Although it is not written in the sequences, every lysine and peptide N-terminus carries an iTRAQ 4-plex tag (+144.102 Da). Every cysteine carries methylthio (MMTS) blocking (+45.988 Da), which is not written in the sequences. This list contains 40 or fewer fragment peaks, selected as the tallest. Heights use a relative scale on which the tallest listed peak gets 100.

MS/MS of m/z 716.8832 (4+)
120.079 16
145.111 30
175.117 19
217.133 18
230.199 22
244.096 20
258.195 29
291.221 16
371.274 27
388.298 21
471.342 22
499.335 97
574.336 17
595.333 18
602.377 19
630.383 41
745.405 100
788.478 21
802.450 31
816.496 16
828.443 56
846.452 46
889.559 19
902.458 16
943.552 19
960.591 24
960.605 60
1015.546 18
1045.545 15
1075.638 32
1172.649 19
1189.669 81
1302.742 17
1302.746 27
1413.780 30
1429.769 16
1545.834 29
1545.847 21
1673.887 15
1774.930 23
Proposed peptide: ILQMDTPFTQDQINDATKEVIR
Estimated confidence: almost certain
PTMs: only the fixed ones
Precursor mass error: +1.5 ppm
Matched intensity: 73%
Protein match: Branched-chain-amino-acid aminotransferase (ilvE, B7J566)
Protein positions: 68-89
Organism: Acidithiobacillus ferrooxidans
Neutral mass: 2863.504 Da
Explained peaks: {"175.117": "y1 +R", "889.559": "y6", "960.591": "y7 +A", "1075.638": "y8 +D", "1189.669": "y9 +N", "595.333": "y9 2+", "1302.746": "y10 +I", "1545.834": "y12 +DQ", "1673.887": "y13 +Q", "1774.930": "y14 +T", "258.195": "b1 +I", "371.274": "b2 +L", "499.335": "b3 +Q", "630.383": "b4 +M", "745.405": "b5 +D", "846.452": "b6 +T", "943.552": "y7-NH3", "1172.649": "y9-NH3", "1413.780": "y11-NH3", "828.443": "b6-H2O", "230.199": "a1", "471.342": "a3", "602.377": "a4", "120.079": "immonium F", "145.111": "tag ion"}

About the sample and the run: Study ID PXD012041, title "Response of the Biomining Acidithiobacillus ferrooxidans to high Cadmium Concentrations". The sample derives from Acidithiobacillus ferrooxidans ATCC 53993. Sample details: strain: ATCC 53993; material: cells; itraq mix: control (114), adapted to 100 mM CdSO4 (115), 60 min shock in 75 mM CdSO4 (116). Protease used: trypsin. Spectrometer: TripleTOF 5600.